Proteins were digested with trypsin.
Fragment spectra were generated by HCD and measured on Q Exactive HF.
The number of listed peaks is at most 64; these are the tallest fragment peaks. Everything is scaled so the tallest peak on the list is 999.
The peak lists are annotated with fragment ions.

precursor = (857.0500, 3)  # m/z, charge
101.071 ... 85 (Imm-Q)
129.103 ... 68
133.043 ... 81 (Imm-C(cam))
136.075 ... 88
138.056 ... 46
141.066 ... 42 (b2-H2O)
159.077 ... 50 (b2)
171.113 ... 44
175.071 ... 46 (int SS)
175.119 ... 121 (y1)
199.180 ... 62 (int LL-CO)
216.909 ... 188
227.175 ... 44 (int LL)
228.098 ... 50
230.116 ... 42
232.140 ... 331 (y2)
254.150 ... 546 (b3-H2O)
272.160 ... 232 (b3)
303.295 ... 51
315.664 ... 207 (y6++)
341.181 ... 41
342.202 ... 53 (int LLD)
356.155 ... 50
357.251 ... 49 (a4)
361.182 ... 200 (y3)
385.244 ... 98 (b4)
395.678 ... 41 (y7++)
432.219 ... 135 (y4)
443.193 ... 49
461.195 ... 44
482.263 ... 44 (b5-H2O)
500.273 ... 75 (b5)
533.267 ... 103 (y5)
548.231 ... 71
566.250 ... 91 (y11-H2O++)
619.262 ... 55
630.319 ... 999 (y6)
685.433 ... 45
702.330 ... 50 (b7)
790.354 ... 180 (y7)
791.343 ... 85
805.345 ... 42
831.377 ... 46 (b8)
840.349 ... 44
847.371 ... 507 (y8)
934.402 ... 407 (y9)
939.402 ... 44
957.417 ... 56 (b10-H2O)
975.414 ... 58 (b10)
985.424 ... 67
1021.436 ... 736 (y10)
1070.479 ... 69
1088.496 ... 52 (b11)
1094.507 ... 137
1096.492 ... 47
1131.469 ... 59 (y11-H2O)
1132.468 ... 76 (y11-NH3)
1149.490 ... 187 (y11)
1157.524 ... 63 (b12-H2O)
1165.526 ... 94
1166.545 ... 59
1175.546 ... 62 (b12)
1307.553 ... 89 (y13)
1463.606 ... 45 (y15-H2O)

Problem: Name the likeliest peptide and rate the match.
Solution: GTLLDSDEGSLSSGTQSSGC[Carbamidomethyl]PTAEGR
Probability correct: 99%
Lower-ranked matches: -